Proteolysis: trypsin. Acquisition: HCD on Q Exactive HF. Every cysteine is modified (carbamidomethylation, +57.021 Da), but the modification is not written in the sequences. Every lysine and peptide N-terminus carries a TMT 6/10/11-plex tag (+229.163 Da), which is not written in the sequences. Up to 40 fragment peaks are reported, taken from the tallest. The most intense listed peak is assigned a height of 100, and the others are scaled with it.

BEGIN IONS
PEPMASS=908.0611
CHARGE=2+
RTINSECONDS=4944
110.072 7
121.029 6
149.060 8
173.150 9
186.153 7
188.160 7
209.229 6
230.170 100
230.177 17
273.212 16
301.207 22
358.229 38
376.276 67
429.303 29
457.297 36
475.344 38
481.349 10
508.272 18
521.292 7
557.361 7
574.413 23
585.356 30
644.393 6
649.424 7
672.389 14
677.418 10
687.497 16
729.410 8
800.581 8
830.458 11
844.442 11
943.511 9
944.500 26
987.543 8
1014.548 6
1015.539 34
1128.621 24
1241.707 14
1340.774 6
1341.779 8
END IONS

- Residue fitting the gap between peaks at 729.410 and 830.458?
  Here the gap is 101.048, a match for threonine (T) with its residue mass of 101.048.

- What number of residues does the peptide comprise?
  It contains 14 residues.

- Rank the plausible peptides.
  - AGVQSGTNALLVVK [0.99]

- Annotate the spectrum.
  m/z 230.170: whole tag
m/z 273.212: a1
m/z 301.207: b1
m/z 358.229: b2
m/z 376.276: y1
m/z 429.303: a3
m/z 457.297: b3
m/z 475.344: y2
m/z 557.361: a4
m/z 574.413: y3
m/z 585.356: b4
m/z 644.393: a5
m/z 672.389: b5
m/z 687.497: y4
m/z 729.410: b6
m/z 800.581: y5
m/z 830.458: b7
m/z 944.500: b8
m/z 987.543: a9
m/z 1015.539: b9
m/z 1128.621: b10
m/z 1241.707: b11
m/z 1340.774: b12
m/z 1341.779: b12 M+1

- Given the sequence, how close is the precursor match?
  Calculated m/z 908.0588 implies an error of +2.5 ppm.

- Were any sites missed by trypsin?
  Zero missed sites.

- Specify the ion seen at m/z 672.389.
  The ion b5 gives the peak at m/z 672.389; it corresponds to the first 5 residues (AGVQS), charge 1+.